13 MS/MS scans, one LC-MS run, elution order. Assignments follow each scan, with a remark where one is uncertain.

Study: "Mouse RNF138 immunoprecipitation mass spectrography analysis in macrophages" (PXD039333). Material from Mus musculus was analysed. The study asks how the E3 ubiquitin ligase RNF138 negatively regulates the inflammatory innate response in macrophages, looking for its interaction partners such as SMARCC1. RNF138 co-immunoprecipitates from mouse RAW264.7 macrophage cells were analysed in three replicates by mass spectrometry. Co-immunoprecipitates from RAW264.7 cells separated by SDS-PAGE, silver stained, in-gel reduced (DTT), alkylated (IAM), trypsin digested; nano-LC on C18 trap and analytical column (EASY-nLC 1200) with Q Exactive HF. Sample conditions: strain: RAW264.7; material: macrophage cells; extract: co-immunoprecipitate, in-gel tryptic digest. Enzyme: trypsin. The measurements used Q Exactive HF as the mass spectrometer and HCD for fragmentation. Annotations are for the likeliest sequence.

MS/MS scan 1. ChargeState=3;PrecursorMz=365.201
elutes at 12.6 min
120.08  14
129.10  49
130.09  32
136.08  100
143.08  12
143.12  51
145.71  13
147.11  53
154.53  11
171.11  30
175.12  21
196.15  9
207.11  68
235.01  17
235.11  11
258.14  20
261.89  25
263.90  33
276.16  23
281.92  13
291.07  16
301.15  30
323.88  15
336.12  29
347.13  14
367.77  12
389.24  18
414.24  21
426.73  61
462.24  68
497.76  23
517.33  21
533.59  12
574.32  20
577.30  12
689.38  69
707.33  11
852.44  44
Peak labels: 129.10 (y1-H2O), 130.09 (y1-NH3), 136.08 (imm(Y)), 143.08 (internal AA), 143.12 (a2), 147.11 (y1), 171.11 (b2), 207.11 (internal AY-CO), 235.11 (internal AY), 258.14 (y2-H2O), 276.16 (y2), 301.15 (internal D(cam)K), 336.12 (internal YD(cam)), 389.24 (y3), 414.24 (internal D(cam)KL), 426.73 (y6++), 462.24 (y7++), 497.76 (y8++), 517.33 (y4), 577.30 (internal YD(cam)KL), 689.38 (y5), 852.44 (y6)
Proposed peptide: VAAYD(cam)KLEK - more likely than not, 75%

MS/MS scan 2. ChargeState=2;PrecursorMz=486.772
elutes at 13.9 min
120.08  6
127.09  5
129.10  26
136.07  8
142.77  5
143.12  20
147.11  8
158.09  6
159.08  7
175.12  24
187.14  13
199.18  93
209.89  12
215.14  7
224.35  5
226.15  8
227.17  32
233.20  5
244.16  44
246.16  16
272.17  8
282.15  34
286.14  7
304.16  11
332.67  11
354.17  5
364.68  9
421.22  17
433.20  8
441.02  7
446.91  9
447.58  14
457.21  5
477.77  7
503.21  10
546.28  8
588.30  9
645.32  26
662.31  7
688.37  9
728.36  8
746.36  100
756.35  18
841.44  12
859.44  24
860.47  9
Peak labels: 129.10 (y1-H2O), 147.11 (y1), 159.08 (internal TG), 187.14 (internal LT-CO), 199.18 (a2), 215.14 (internal LT), 226.15 (y2-H2O), 227.17 (b2), 244.16 (y2), 364.68 (y7-H2O++), 421.22 (y8-H2O++), 477.77 (p-H2O++), 588.30 (y5), 645.32 (y6), 728.36 (y7-H2O), 746.36 (y7), 841.44 (y8-H2O), 859.44 (y8)
Proposed peptide: ILTGTD(cam)APK - more likely than not, 70%

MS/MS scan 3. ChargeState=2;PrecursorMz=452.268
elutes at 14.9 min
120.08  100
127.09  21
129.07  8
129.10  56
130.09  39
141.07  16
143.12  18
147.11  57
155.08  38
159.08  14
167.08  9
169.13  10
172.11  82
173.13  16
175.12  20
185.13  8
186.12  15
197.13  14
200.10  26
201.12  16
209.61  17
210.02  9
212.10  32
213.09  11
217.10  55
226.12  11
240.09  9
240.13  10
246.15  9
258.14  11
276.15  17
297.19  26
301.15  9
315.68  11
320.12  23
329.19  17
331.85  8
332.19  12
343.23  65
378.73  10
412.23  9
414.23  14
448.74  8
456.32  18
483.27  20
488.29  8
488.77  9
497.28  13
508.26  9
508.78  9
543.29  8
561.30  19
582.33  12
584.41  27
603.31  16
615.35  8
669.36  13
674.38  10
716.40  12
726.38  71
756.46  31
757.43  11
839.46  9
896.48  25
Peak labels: 120.08 (imm(F)), 129.10 (y1-H2O), 130.09 (y1-NH3), 147.11 (y1), 320.12 (b2), 343.23 (y3), 378.73 (y6++), 414.23 (internal D(cam)KL), 456.32 (y4), 543.29 (b4-H2O), 561.30 (b4), 584.41 (y5), 756.46 (y6)
Proposed peptide: FD(cam)KLPVK - highly likely, 90%
PTMs: carbamidomethylation on D2
Elemental formula: C43H70N10O11
Organism: Mus musculus

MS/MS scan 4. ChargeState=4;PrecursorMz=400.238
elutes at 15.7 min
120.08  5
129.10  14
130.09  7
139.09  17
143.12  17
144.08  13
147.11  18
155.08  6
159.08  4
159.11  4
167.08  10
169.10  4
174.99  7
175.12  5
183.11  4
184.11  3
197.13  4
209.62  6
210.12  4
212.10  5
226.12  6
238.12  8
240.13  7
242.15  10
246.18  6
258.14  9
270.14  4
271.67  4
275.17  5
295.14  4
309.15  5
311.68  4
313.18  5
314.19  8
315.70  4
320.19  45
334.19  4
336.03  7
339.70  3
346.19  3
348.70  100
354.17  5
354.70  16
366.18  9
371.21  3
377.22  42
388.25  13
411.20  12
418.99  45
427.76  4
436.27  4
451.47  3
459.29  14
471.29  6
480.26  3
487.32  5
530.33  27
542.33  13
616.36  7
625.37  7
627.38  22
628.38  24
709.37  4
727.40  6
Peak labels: 129.10 (y1-H2O), 130.09 (y1-NH3), 147.11 (y1), 246.18 (y2), 271.67 (b4++), 371.21 (b6++), 427.76 (b7++), 487.32 (y4), 542.33 (b4), 616.36 (y5), 727.40 (y6-NH3)
Proposed peptide: (cam)-KKVEAQLQELQVK - less likely, 25%; or KKVE(cam)AQLQELQVK - less likely, 10%

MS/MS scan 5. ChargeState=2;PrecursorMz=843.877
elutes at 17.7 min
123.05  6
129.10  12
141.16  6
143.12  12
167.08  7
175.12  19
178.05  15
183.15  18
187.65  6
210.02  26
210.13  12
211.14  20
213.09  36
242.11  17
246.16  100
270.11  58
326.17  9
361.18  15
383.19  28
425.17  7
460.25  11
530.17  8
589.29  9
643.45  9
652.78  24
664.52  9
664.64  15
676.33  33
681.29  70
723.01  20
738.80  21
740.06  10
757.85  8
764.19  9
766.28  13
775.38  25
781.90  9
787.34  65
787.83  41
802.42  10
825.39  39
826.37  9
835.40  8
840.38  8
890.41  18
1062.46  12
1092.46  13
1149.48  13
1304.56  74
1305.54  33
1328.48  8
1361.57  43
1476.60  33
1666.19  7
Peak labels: 175.12 (y1), 183.15 (a2), 211.14 (b2), 213.09 (internal PD), 246.16 (y2), 326.17 (b3), 361.18 (y3), 460.25 (y4), 589.29 (y5), 676.33 (y6), 681.29 (y12++), 738.80 (y13++), 775.38 (y7), 787.34 (y14++), 890.41 (y8), 1062.46 (y9), 1149.48 (y10), 1361.57 (y12), 1476.60 (y13)
Proposed peptide: IPDPDSD(cam)DVSEVDAR - more likely than not, 70%

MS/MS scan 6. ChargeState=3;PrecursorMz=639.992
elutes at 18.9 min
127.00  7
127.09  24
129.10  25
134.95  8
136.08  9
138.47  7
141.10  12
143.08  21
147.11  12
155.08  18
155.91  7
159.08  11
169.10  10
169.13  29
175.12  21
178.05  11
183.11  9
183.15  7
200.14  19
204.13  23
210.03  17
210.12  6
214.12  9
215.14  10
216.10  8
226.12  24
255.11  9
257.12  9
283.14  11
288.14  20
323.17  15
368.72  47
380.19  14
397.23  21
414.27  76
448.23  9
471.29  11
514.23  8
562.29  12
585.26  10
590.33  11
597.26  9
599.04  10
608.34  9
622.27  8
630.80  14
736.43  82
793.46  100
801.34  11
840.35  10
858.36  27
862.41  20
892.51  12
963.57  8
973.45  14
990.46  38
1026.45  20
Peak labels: 127.09 (internal GP-CO), 129.10 (y1-H2O), 141.10 (internal PA-CO), 143.08 (b2), 147.11 (y1), 155.08 (internal GP), 169.10 (internal PA), 204.13 (y2), 214.12 (b3), 226.12 (internal PQ), 257.12 (internal AGQ), 323.17 (internal PPQ), 368.72 (y7++), 380.19 (internal GPPQ), 397.23 (y8++), 414.27 (y4), 585.26 (b6), 590.33 (internal PPQPLG), 736.43 (y7), 793.46 (y8), 801.34 (b8), 840.35 (b9-H2O), 858.36 (b9), 892.51 (y9), 963.57 (y10), 1026.45 (b11)
Proposed peptide: AAAGQE(cam)SEGPAVGPPQPLGK - about even, 55%; or AAAGQESE(cam)GPAVGPPQPLGK - less likely, 15%

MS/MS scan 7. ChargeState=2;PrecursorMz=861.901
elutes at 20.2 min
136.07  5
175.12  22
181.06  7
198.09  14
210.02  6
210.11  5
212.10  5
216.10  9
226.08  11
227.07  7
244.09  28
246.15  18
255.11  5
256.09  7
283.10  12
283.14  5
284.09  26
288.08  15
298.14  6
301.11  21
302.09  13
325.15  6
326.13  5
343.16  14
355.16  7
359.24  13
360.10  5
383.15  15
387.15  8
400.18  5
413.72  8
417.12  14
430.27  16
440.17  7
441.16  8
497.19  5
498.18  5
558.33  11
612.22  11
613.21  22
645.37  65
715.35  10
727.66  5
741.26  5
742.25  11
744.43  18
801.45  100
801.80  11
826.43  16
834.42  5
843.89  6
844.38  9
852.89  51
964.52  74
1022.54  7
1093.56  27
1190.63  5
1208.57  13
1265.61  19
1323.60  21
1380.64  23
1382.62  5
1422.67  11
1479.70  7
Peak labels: 136.07 (imm(Y)), 175.12 (y1), 216.10 (a2), 226.08 (b2-H2O), 227.07 (b2-NH3), 244.09 (b2), 246.15 (y2), 284.09 (internal D(cam)E-H2O), 288.08 (internal DD(cam)), 302.09 (internal D(cam)E), 325.15 (b3-H2O), 326.13 (b3-NH3), 343.16 (b3), 359.24 (y3), 387.15 (internal VDD(cam)), 417.12 (internal DD(cam)E), 430.27 (y4), 440.17 (b4-H2O), 441.16 (b4-NH3), 558.33 (y5), 612.22 (b5-H2O), 613.21 (b5-NH3), 645.37 (y6), 741.26 (b6-H2O), 742.25 (b6-NH3), 744.43 (y7), 801.45 (y8), 852.89 (p-H2O++), 964.52 (y9), 1093.56 (y10), 1265.61 (y11), 1380.64 (y12), 1479.70 (y13)
Proposed peptide: QDVDD(cam)EYGVSQALAR - less likely, 35%; or QD(cam)VDDEYGVSQALAR - less likely, 25%; or QDVD(cam)DEYGVSQALAR - less likely, 15%

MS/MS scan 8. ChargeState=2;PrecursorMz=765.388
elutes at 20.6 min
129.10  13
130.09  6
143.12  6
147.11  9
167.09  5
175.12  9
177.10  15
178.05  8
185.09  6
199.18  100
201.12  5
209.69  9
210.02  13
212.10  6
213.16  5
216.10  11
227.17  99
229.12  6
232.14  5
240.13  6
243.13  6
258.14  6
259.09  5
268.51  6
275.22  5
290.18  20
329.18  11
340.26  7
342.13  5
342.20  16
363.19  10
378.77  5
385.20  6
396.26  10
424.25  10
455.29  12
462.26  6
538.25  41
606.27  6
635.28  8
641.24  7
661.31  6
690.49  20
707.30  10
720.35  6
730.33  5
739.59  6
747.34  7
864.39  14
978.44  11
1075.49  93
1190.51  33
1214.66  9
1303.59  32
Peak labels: 129.10 (y1-H2O), 130.09 (y1-NH3), 147.11 (y1), 199.18 (a2), 201.12 (internal LD-CO), 212.10 (internal PN), 227.17 (b2), 229.12 (internal LD), 258.14 (y2-H2O), 340.26 (b3), 342.20 (internal LLD), 363.19 (y3), 455.29 (b4), 462.26 (y4), 538.25 (y9++), 864.39 (y7), 978.44 (y8), 1075.49 (y9), 1190.51 (y10), 1303.59 (y11)
Proposed peptide: ILLDPNSEE(cam)VSEK - less likely, 35%; or ILLDPNSE(cam)EVSEK - less likely, 35%

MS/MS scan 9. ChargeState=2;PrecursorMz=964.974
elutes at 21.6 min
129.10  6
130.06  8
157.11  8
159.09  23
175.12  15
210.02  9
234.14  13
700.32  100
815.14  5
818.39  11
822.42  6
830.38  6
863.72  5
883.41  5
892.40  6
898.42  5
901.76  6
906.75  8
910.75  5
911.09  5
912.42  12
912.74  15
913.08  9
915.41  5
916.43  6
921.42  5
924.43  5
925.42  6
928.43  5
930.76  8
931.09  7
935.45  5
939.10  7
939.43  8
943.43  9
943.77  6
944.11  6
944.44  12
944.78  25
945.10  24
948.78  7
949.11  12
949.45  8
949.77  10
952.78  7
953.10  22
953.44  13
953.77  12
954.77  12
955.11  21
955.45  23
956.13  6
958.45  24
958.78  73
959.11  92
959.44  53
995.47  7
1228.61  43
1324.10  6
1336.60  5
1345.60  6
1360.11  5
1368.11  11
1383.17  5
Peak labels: 129.10 (y1-H2O), 234.14 (y2), 700.32 (b6), 822.42 (y8), 1228.61 (y12)
Proposed peptide: IERGEDPPPDIFAAADSK at M+1 - less likely, 30%

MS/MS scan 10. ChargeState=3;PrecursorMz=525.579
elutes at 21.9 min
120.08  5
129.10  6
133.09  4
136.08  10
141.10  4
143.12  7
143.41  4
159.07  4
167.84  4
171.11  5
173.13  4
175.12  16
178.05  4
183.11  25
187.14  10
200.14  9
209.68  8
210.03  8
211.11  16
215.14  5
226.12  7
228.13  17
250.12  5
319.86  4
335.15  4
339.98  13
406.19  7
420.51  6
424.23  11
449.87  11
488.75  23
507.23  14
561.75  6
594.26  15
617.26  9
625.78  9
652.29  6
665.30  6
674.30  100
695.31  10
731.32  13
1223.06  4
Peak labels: 136.08 (imm(Y)), 175.12 (y1), 187.14 (internal LT-CO), 200.14 (a2), 211.11 (b2-NH3), 215.14 (internal LT), 226.12 (internal PQ), 228.13 (b2), 335.15 (y2), 406.19 (y3), 449.87 (y11+++), 507.23 (y4), 561.75 (y9++), 594.26 (y5), 617.26 (y10-NH3++), 625.78 (y10++), 665.30 (y11-H2O++), 674.30 (y11++), 695.31 (y6), 731.32 (y12++)
Proposed peptide: LNPQEYLTSTAC(cam)R and a sodium ion in place of a proton (+21.982 Da), position not fixed by the fragments - highly likely, 90%

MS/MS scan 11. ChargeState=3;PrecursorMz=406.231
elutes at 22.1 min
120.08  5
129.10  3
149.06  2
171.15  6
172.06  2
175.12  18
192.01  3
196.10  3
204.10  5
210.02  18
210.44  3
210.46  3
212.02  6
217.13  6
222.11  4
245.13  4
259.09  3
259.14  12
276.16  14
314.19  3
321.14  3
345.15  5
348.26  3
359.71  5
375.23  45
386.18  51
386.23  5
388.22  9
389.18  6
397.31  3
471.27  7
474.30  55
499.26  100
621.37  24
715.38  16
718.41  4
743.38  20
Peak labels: 120.08 (imm(F)), 175.12 (y1), 217.13 (internal PF-CO), 245.13 (internal PF), 259.14 (y2-NH3), 276.16 (y2), 359.71 (y6++), 375.23 (y3), 386.18 (b3), 471.27 (b8++), 474.30 (y4), 499.26 (b4), 621.37 (y5), 715.38 (a6), 718.41 (y6), 743.38 (b6)
Proposed peptide: (cam)-RGDLPFVVTR - about even, 40%; or RGD(cam)LPFVVTR - less likely, 30%

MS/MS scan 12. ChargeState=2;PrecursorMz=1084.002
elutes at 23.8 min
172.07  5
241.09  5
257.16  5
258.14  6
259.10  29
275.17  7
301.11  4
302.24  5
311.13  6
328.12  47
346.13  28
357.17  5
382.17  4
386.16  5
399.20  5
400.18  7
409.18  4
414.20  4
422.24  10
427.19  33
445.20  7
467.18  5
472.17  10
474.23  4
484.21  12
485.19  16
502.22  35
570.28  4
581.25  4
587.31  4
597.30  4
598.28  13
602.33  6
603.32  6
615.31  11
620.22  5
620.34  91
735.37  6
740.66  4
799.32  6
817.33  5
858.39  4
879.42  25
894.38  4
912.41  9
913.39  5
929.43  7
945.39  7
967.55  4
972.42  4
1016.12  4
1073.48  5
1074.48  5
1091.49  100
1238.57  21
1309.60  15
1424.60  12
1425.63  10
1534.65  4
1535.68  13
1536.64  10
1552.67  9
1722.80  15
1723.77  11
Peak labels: 241.09 (b2-H2O), 257.16 (y2-H2O), 258.14 (y2-NH3), 259.10 (b2), 275.17 (y2), 328.12 (b3-H2O), 346.13 (b3), 357.17 (internal IQD), 414.20 (internal GIQD), 422.24 (y3), 427.19 (b4-H2O), 445.20 (b4), 472.17 (internal PDGSD), 474.23 (a5), 484.21 (b5-H2O), 485.19 (b5-NH3), 502.22 (b5), 597.30 (b6-H2O), 598.28 (b6-NH3), 602.33 (y5-H2O), 603.32 (y5-NH3), 615.31 (b6), 620.34 (y5), 735.37 (y6), 858.39 (b8), 879.42 (y8), 912.41 (b9-NH3), 929.43 (b9), 1073.48 (y10-H2O), 1074.48 (y10-NH3), 1091.49 (y10), 1238.57 (y11), 1309.60 (y12), 1424.60 (y13), 1534.65 (y14-H2O), 1535.68 (y14-NH3), 1552.67 (y14), 1722.80 (y16)
Proposed peptide: (cam)-SNSVGIQDAFPDGSDPTFQK - more likely than not, 70%

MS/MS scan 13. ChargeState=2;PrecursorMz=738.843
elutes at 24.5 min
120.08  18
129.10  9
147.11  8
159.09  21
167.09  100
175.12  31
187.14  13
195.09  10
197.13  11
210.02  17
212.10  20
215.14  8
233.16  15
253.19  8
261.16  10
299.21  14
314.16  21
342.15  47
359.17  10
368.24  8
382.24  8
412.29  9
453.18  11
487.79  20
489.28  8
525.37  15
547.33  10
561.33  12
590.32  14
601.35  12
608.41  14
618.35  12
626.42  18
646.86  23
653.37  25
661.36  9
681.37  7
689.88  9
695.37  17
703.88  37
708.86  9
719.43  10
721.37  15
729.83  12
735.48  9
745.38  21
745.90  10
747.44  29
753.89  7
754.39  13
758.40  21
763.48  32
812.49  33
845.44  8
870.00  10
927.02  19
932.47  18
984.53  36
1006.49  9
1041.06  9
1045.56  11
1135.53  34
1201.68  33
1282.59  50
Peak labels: 120.08 (imm(F)), 167.09 (a1), 175.12 (y1), 314.16 (a2), 342.15 (b2), 453.18 (b3-H2O), 729.83 (p-H2O++), 1006.49 (y8), 1135.53 (y9), 1282.59 (y10)
Proposed peptide: H(cam)FEELETIMDR - less likely, 35%